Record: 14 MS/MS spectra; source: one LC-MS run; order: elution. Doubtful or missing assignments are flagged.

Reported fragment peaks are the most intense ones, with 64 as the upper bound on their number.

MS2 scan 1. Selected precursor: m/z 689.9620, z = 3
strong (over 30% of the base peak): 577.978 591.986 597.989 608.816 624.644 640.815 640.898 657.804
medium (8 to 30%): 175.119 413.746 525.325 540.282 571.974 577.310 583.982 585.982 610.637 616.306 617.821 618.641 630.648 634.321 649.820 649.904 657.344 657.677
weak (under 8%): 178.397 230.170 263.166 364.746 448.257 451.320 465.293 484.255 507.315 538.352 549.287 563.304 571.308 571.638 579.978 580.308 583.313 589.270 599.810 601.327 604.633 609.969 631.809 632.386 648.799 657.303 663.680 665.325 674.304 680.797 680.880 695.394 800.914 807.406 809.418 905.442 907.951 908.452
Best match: [+304.2071]-IRHDS[+79.9663]S[+79.9663]DTS[+79.9663]PPRR (65%); [+304.2071]-IRHDS[+79.9663]S[+79.9663]DT[+79.9663]SPPRR (5%)
Peak annotations (best match): y1 (175.119); y4++ (263.166); b4++ (413.746); b5-H3PO4++ (448.257); y4-H2O (507.315); y4 (525.325); b7-H3PO4++ (589.270); precursor-H3PO4+++ (657.303); y5-H2O (674.304); y6-H3PO4 (695.394)

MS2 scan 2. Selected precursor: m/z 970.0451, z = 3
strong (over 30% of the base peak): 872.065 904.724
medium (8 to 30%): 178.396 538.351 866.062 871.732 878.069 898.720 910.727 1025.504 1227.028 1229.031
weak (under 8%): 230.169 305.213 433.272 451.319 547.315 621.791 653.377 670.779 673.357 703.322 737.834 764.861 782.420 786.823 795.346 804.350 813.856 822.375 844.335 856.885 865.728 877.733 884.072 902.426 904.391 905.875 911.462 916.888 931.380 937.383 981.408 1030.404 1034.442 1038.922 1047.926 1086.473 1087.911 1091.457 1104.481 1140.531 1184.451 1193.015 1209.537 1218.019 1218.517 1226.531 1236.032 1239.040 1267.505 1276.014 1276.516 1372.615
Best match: [+304.2071]-QNGS[+79.9663]NDS[+79.9663]DRYS[+79.9663]DNEEDSK[+304.2071] (95%)
Chemical formula: C94[13C]14H171N28[15N]4O55P3
Share of listed intensity explained: 20%
Residues whose order the peaks leave open: G3-D8, R9-S11
Peak annotations: tag ion (305.213); b1 (433.272); y1 (451.319); y2 (538.351); b2 (547.315); y3 (653.377); b9-H3PO4++ (670.779); b4-H3PO4 (673.357); y10-H3PO4++ (764.861); y4 (782.420); y10++ (813.856); y11-H3PO4++ (822.375); b6-H3PO4 (902.426); y12-H3PO4++ (905.875); y5 (911.462); precursor-H3PO4+++ (937.383); y6 (1025.504); y7 (1140.531); b8-H3PO4 (1184.451); y9-H3PO4 (1372.615)

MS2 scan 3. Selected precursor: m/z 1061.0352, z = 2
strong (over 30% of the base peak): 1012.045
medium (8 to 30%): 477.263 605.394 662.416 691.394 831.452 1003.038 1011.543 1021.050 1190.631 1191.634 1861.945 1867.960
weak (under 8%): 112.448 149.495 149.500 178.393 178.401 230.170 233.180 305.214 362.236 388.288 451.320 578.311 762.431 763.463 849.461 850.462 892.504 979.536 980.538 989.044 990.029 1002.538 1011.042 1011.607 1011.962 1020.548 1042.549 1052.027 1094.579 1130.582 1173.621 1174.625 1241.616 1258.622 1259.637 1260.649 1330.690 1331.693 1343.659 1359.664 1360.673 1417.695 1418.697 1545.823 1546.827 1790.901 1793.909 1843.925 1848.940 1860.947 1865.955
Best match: [+304.2071]-GDTLAS[+79.9663]PNSETGPGK[+304.2071] with an M+2 precursor (99%)
Chemical formula: C74[13C]14H146N19[15N]4O34P
Share of listed intensity explained: 64%
Residues whose order the peaks leave open: P7-N8, P13-G14
Peak annotations: tag ion (305.214); b1 (362.236); y1 (451.320); b2 (477.263); b3 (578.311); y3 (605.394); y4 (662.416); b4 (691.394); b5 (762.431); y5 (763.463); b6-H3PO4 (831.452); y6 (892.504); y7 (979.536); y7 M+1 (980.538); precursor-H3PO4++ (1011.042); precursor-H3PO4++ M+1 (1011.543); precursor-H3PO4++ M+2 (1012.045); b8-H3PO4 (1042.549); y9 (1190.631); y9 M+1 (1191.634); b10-H3PO4 (1258.622); y11-H3PO4 (1330.690); y11-H3PO4 M+1 (1331.693); b11-H3PO4 (1359.664); b11-H3PO4 M+1 (1360.673)

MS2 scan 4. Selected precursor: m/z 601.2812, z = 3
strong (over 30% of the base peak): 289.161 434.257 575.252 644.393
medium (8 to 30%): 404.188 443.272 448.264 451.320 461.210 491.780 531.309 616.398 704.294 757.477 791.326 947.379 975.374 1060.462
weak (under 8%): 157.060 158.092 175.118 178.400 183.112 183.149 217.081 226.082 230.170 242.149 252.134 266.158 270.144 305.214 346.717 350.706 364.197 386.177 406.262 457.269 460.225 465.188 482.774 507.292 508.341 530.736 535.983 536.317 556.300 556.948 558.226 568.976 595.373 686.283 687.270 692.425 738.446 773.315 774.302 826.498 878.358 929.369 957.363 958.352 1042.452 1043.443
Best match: [+304.2071]-EPLLS[+79.9663]SSENGN[+0.9840]GGR (70%)
Peak annotations: y1-NH3 (158.092); y1 (175.118); internal-SE (217.081); y3 (289.161); tag ion (305.214); y4-H2O (386.177); y4 (404.188); a1 (406.262); b1 (434.257); y5 (461.210); y11-H3PO4++ (530.736); b2 (531.309); y6-NH3 (558.226); y6 (575.252); a3 (616.398); b3 (644.393); y7-H2O (686.283); y7-NH3 (687.270); y7 (704.294); b4 (757.477); y8-H2O (773.315); y8-NH3 (774.302); y8 (791.326); b5-H3PO4 (826.498); y9 (878.358); y10-H3PO4 (947.379); y11-H3PO4 (1060.462)

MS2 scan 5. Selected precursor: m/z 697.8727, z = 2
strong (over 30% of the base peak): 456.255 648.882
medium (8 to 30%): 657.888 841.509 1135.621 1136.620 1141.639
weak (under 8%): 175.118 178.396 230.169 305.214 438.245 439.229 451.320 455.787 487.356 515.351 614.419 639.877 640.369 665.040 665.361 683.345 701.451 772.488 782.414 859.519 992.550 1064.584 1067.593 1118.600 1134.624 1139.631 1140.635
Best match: [+304.2071]-PIVSAS[+79.9663]PPSR (99%)
Chemical formula: C52[13C]7H101N14[15N]2O20P
Share of listed intensity explained: 69%
Residues whose order the peaks leave open: P1-I2, P7-S9
Peak annotations: y1 (175.118); tag ion (305.214); y4-H2O (438.245); y4-NH3 (439.229); y4 (456.255); a2 (487.356); b2 (515.351); b3 (614.419); precursor-H3PO4++ (648.882); y7-H3PO4 (683.345); b4 (701.451); b5 (772.488); y8-H3PO4 (782.414); b6-H3PO4 (841.509)

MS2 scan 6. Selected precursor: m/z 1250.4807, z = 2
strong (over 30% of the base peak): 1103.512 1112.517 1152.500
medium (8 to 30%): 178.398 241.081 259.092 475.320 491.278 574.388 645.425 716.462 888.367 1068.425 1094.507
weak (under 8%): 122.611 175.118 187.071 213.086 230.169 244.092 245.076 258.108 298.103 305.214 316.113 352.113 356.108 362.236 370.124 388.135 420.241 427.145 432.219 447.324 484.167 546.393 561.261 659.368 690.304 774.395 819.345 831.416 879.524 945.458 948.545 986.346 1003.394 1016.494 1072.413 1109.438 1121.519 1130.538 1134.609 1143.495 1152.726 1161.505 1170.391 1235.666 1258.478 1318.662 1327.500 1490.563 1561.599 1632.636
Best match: [+304.2071]-GLVAAYS[+79.9663]GES[+79.9663]DS[+79.9663]EEEQER (98%)
Chemical formula: C87[13C]7H150N23[15N]2O48P3
Share of listed intensity explained: 26%
Residues whose order the peaks leave open: S7-D11, Q16-E17
Peak annotations: y1 (175.118); tag ion (305.214); b1 (362.236); internal-EEE-H2O (370.124); internal-EEE (388.135); y3 (432.219); a2 (447.324); b2 (475.320); a3 (546.393); y4 (561.261); b3 (574.388); b4 (645.425); y5 (690.304); b5 (716.462); y6 (819.345); b6 (879.524); y7-H3PO4 (888.367); b7-H3PO4 (948.545); y7 (986.346); y8-H3PO4 (1003.394); b9-H3PO4 (1134.609); y9-H3PO4 (1170.391)

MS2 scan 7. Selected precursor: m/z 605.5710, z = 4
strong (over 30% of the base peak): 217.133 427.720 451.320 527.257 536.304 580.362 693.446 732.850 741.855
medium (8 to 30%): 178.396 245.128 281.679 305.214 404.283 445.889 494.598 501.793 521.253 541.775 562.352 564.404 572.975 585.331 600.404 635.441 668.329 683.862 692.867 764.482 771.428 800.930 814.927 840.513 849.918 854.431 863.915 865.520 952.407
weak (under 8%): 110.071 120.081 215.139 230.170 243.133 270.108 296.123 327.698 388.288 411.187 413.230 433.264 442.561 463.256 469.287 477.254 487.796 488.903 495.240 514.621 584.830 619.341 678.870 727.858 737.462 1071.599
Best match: [+304.2071]-VPVHQHS[+79.9663]PSEPFLEK[+304.2071] (99%)
Chemical formula: C95[13C]14H170N23[15N]4O32P
Share of listed intensity explained: 68%
Residues whose order the peaks leave open: P2-V3, S7-E10
Peak annotations: immonium H (110.071); immonium F (120.081); internal-LE-CO (215.139); internal-PF-CO (217.133); internal-LE (243.133); internal-PF (245.128); y2-H2O++ (281.679); tag ion (305.214); b1 (404.283); internal-PSEP (411.187); b5++ (433.264); y1 (451.320); y5++ (469.287); b6++ (501.793); b11+++ (527.257); b7-H3PO4++ (536.304); y2-H2O (562.352); y2 (580.362); b8-H3PO4++ (584.830); b3 (600.404); b9-H2O++ (668.329); b10-H3PO4++ (692.867); y3 (693.446); b10-H2O++ (732.850); b4 (737.462); b10++ (741.855); b12-H3PO4++ (814.927); y4 (840.513); b12++ (863.915); b5 (865.520); b7-H3PO4 (1071.599)

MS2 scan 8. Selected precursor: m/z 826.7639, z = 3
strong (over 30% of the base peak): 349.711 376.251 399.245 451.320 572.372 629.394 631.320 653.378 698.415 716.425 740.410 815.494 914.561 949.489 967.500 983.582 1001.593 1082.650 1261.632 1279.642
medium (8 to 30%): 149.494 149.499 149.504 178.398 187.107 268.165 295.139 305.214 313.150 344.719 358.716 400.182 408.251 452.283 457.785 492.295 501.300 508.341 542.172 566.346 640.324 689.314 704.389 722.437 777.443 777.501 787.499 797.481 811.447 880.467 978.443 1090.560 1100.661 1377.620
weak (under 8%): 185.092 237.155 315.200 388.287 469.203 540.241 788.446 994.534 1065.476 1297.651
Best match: [+304.2071]-APVGSVVSVPSQSS[+79.9663]ASSDK[+304.2071] with an M+1 precursor (95%)
Chemical formula: C90[13C]14H176N23[15N]4O39P
Share of listed intensity explained: 67%
Residues whose order the peaks leave open: P2-V3, P10-Q12
Peak annotations: internal-PS (185.092); internal-SV (187.107); internal-PSQ-H2O (295.139); tag ion (305.214); internal-PSQ (313.150); b1 (376.251); internal-PSQS (400.182); y1 (451.320); y2 (566.346); b3 (572.372); b4 (629.394); y10-H3PO4++ (640.324); y3 (653.378); y10++ (689.314); b5-H2O (698.415); b5 (716.425); y4 (740.410); a6 (787.499); b6-H2O (797.481); y5 (811.447); b6 (815.494); y6-H3PO4 (880.467); b7 (914.561); y7-H3PO4 (967.500); y6 (978.443); b8-H2O (983.582); b8 (1001.593); y7 (1065.476); b9-H2O (1082.650); b9 (1100.661); y10-H3PO4 (1279.642); y10 (1377.620)

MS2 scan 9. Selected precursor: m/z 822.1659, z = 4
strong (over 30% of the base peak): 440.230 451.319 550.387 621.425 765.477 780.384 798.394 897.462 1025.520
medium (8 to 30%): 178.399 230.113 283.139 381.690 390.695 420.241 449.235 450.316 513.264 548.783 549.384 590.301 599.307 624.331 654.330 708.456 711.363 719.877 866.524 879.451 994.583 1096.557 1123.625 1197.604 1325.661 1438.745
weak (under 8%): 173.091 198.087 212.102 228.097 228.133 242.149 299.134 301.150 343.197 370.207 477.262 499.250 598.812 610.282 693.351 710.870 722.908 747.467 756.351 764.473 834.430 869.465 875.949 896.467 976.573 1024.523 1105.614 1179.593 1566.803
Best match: [+304.2071]-N[+0.9840]GFSSVQATQLQT[+79.9663]TQSVEGATGSAVK[+304.2071] (90%)
Chemical formula: C124[13C]14H228N33[15N]4O52P
Share of listed intensity explained: 72%
Residues whose order the peaks leave open: T13-V17, G19-A20
Peak annotations: internal-AT (173.091); internal-TQ-H2O (212.102); internal-VQ (228.133); internal-TQ (230.113); internal-QL (242.149); internal-QAT-H2O (283.139); internal-QAT (301.150); internal-TQL (343.197); internal-QLQ (370.207); b1 (420.241); y1 (451.319); b2 (477.262); y2 (550.387); y3 (621.425); b3 (624.331); b4-H2O (693.351); y4 (708.456); b4 (711.363); y5-H2O (747.467); y5 (765.477); b5-H2O (780.384); b5 (798.394); y6 (866.524); a6 (869.465); b6-H2O (879.451); b6 (897.462); y8-H2O (976.573); y8 (994.583); b7 (1025.520); b8 (1096.557); y9-H2O (1105.614); y9 (1123.625); b9-H2O (1179.593); b9 (1197.604); b10 (1325.661); b11 (1438.745); b12 (1566.803)

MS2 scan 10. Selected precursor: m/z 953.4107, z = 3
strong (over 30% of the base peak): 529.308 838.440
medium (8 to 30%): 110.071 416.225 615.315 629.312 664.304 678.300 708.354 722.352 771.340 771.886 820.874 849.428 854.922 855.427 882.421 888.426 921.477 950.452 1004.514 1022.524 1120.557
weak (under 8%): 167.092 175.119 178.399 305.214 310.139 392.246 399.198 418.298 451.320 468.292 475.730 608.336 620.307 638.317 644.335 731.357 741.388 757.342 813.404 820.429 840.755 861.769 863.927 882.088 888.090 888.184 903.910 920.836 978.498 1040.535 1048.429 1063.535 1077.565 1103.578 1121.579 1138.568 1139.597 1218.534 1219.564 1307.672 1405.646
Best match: [+304.2071]-SFS[+79.9663]TGS[+79.9663]DLGHWVTT[+79.9663]PPDIPGSR (70%); [+304.2071]-SFS[+79.9663]T[+79.9663]GSDLGHWVTT[+79.9663]PPDIPGSR (15%); [+304.2071]-SFST[+79.9663]GS[+79.9663]DLGHWVTT[+79.9663]PPDIPGSR (5%)
Peak annotations (best match): immonium H (110.071); y1 (175.119); tag ion (305.214); internal-PPD (310.139); b1 (392.246); y4-NH3 (399.198); y4 (416.225); y5 (529.308); b3-H3PO4 (608.336); y6 (644.335); b10-H3PO4++ (678.300); y7 (741.388); b11-H3PO4++ (771.340); y8-H2O (820.429); b12-H3PO4++ (820.874); y8 (838.440); y9-H3PO4 (921.477); y10-H3PO4 (1022.524); b7-H3PO4 (1048.429); b9-H3PO4 (1218.534); y11 (1219.564); y12-H3PO4 (1307.672); y12 (1405.646)

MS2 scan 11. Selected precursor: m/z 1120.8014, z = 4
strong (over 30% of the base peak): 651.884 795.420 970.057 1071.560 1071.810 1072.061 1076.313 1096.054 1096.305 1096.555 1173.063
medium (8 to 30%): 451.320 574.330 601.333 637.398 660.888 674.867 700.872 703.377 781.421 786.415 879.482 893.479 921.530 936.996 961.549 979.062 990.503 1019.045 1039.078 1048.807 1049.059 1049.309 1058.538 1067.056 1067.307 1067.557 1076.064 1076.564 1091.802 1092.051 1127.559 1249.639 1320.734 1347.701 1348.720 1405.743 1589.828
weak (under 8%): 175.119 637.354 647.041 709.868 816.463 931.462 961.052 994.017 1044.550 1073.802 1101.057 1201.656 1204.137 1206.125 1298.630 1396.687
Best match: [+304.2071]-RGPLSQNGSFGPSPVSGGEC[+57.0215]S[+79.9663]PPLTVEPPVRPLS[+79.9663]ATLNR with an M+1 precursor (85%)
Chemical formula: C181[13C]7H307N53[15N]2O65P2S
Share of listed intensity explained: 53%
Residues whose order the peaks leave open: R1-S9, P12-S13, P14-V15, C20-S21, P22-E27, P28-S34, A35-N38
Peak annotations: y1 (175.119); y5 (574.330); b9++ (601.333); internal-PPLTVE (637.354); y12-H3PO4++ (651.884); b10++ (674.867); y12++ (700.872); b11++ (703.377); b13-H2O++ (786.415); b13++ (795.420); y15-H3PO4++ (816.463); b15++ (893.479); y17-H3PO4++ (921.530); b16++ (936.996); y18-H3PO4++ (970.057); b18++ (994.017); y18++ (1019.045); b19++ (1058.538); precursor-H3PO4++++ (1096.054); precursor-H3PO4++++ M+1 (1096.305); precursor-H3PO4++++ M+2 (1096.555); b21-H3PO4++ (1173.063); b9 (1201.656); y24-H3PO4++ (1298.630); a10 (1320.734); b10 (1348.720); y26-H3PO4++ (1396.687); b11 (1405.743); b13 (1589.828)

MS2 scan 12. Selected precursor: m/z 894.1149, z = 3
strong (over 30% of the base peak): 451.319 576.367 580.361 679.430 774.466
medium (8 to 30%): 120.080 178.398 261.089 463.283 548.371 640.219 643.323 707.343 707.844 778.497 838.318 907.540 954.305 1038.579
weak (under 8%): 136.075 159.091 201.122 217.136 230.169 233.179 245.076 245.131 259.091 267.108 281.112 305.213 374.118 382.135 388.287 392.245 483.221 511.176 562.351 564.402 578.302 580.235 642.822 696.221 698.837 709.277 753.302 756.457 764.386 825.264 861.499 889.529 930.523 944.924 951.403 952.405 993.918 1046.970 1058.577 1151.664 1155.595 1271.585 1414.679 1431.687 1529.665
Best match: [+304.2071]-SALPTSS[+79.9663]QDEELMEVVEK[+304.2071] (98%)
Chemical formula: C99[13C]14H189N22[15N]4O43PS
Share of listed intensity explained: 69%
Residues whose order the peaks leave open: P4-T5, S7-D9
Peak annotations: internal-LM-CO (217.136); internal-DE (245.076); internal-LM (245.131); internal-EE (259.091); internal-ME (261.089); tag ion (305.213); internal-DEE (374.118); b1 (392.245); y1 (451.319); b2 (463.283); a3 (548.371); y2-H2O (562.351); b3 (576.367); y2 (580.361); y3 (679.430); internal-PTSS[+79.9663]QD (696.221); b5-H2O (756.457); b5 (774.466); y4 (778.497); b6 (861.499); y5-H2O (889.529); y5 (907.540); b7-H3PO4 (930.523); y13-H2O++ (944.924); y6 (1038.579); b8-H3PO4 (1058.577); y7 (1151.664); b9 (1271.585); b11-H3PO4 (1431.687); b11 (1529.665)

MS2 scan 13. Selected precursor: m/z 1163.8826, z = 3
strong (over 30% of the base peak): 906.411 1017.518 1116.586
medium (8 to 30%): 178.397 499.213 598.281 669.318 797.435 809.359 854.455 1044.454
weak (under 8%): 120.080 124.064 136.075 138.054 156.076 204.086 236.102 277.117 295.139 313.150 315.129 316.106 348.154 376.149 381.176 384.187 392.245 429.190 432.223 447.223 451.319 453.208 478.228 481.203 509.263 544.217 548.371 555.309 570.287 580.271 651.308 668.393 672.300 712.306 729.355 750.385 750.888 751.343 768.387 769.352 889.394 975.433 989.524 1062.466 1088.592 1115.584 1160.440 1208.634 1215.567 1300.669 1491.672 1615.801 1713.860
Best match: [+304.2071]-SYIEGYVPSQADVAVFEAVSS[+79.9663]PPPADLC[+57.0215]H (90%); [+304.2071]-SYIEGYVPSQADVAVFEAVS[+79.9663]SPPPADLC[+57.0215]H (5%)
Chemical formula: C147[13C]7H231N34[15N]2O52PS
Share of listed intensity explained: 78%
Residues whose order the peaks leave open: P8-S9, Q10-V13, A14-V19, S20-S21, P24-A25
Peak annotations (best match): immonium F (120.080); immonium Y (136.075); y1 (156.076); internal-FE (277.117); internal-PSQ-H2O (295.139); internal-PSQ (313.150); internal-QAD (315.129); y2 (316.106); internal-FEA (348.154); internal-PPAD (381.176); internal-PSQA (384.187); b1 (392.245); y3 (429.190); internal-YVPS (447.223); internal-PPPAD (478.228); internal-PSQAD (499.213); y4 (544.217); b2 (555.309); internal-PSQADV (598.281); b3 (668.393); y6 (712.306); b4 (797.435); y7 (809.359); b5 (854.455); y8 (906.411); y9-H3PO4 (975.433); a6 (989.524); b6 (1017.518); y10-H3PO4 (1062.466); a7 (1088.592); b7 (1116.586); y10 (1160.440); b9 (1300.669); b13 (1713.860)

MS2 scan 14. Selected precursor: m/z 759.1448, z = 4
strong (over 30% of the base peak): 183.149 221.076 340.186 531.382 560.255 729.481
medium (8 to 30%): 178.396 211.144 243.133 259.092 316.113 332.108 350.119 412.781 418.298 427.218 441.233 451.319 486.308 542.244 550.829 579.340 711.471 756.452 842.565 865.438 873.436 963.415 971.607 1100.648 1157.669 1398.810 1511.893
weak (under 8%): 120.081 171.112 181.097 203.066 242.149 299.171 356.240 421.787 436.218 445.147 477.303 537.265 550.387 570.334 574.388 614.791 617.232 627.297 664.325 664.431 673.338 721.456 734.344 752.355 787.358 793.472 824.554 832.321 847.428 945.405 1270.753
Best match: [+304.2071]-IIPTLEEGLQLPS[+79.9663]PTATSQLPLESD (65%); [+304.2071]-IIPTLEEGLQLPSPTATS[+79.9663]QLPLESD (15%); [+304.2071]-IIPTLEEGLQLPSPTAT[+79.9663]SQLPLESD (10%); [+304.2071]-IIPTLEEGLQLPSPT[+79.9663]ATSQLPLESD (5%)
Peak annotations (best match): internal-GL (171.112); internal-IP-CO (183.149); y2-H2O (203.066); internal-IP (211.144); y2 (221.076); internal-LQ (242.149); internal-LE (243.133); internal-EE (259.092); internal-GLQ (299.171); internal-EEG (316.113); y3-H2O (332.108); internal-PLE (340.186); y3 (350.119); b1 (418.298); internal-PLES (427.218); internal-PTLE (441.233); b2 (531.382); y5-H2O (542.244); y5 (560.255); internal-PTLEEG (627.297); y6 (673.338); b4-H2O (711.471); b4 (729.481); b5-H2O (824.554); b5 (842.565); b6 (971.607); b7 (1100.648); b8 (1157.669); b9 (1270.753); b10 (1398.810); b11 (1511.893)

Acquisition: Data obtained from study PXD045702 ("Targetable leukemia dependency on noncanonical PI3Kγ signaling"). Derived from Homo sapiens. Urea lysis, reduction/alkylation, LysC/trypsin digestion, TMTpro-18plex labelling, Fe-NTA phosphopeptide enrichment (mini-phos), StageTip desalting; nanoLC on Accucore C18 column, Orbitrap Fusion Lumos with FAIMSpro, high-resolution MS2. Sample conditions: extract: phosphopeptide enrichment (Fe-NTA). Protease: trypsin. Peptides were fragmented with HCD and the spectra were recorded on Orbitrap Fusion Lumos.